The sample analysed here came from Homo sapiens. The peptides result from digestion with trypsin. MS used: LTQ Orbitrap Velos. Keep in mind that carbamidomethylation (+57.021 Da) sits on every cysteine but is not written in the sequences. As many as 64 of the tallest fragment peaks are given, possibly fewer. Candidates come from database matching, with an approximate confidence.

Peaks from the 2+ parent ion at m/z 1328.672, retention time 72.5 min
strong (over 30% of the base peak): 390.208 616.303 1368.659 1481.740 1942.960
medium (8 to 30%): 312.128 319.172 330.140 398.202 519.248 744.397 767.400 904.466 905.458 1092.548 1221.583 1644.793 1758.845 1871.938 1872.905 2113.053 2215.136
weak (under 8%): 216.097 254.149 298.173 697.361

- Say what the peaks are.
  y3 +GSR (319.172); y4 +A (390.208); y5 +E (519.248); y6 +P (616.303); y7 +K (744.397); y10 +NSF (1092.548); y11 +E (1221.583); y12 +F (1368.659); y13 +I (1481.740); y14 +Y (1644.793); y15 +N (1758.845); y16 +L (1871.938); y17 +A (1942.960); y19 +GL (2113.053); b4 (330.140); b4-H2O (312.128); b8-NH3 (697.361); b9-H2O (767.400); internal NT (216.097)

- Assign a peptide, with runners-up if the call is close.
  - GGNTLTGLALNYIFENSFKPEAGSR	secure

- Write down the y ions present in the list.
  y3, y4, y5, y6, y7, y10, y11, y12, y13, y14, y15, y16, y17 and y19.

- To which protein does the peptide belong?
  Collagen alpha-1(XIV) chain (COL14A1, Q05707), residues 232 to 256.